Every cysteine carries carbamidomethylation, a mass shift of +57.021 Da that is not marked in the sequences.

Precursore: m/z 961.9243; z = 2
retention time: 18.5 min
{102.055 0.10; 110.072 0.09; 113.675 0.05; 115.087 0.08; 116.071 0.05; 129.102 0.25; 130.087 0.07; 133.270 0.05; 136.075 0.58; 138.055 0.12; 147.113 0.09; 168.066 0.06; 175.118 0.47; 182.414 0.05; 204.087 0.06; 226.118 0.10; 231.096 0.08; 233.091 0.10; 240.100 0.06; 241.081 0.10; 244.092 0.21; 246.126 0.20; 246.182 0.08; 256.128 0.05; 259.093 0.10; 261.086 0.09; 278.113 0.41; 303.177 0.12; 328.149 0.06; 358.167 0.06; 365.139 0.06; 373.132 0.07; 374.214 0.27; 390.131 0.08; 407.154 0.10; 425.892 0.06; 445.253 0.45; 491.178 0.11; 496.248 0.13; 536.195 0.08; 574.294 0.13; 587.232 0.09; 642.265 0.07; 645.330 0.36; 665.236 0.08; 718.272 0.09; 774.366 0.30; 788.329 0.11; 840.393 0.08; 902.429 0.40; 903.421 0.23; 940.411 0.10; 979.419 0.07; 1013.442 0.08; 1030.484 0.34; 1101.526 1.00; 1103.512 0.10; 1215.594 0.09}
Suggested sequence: YNEEER[Deamidated]AQQEAEAAQR
Posterior probability: 95%
Modifications: citrullination on R6; Formula: C77H119N25O33; Matched intensity: 65%; Protein's organism: Homo sapiens; Order not fixed by the main ion series: Y1-N2
Assigned peaks:
m/z 102.055: immonium E
m/z 136.075: immonium Y
m/z 175.118: y1
m/z 231.096: internal EE-CO
m/z 241.081: internal EE-H2O
m/z 244.092: internal NE
m/z 259.093: internal EE
m/z 261.086: b2-NH3
m/z 278.113: b2
m/z 303.177: y2
m/z 373.132: internal NEE
m/z 374.214: y3
m/z 390.131: b3-NH3
m/z 407.154: b3
m/z 445.253: y4
m/z 536.195: b4
m/z 574.294: y5
m/z 645.330: y6
m/z 665.236: b5
m/z 774.366: y7
m/z 902.429: y8
m/z 1030.484: y9
m/z 1101.526: y10

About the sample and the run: The sample was obtained from Homo sapiens. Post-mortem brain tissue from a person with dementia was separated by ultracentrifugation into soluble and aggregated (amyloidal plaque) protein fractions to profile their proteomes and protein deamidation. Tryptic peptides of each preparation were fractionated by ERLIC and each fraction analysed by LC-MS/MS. The sample: run type: fraction series; material: post-mortem brain tissue; clinical group: dementia; fraction: ERLIC fraction 13. Enzyme: trypsin. Fragmentation method: HCD.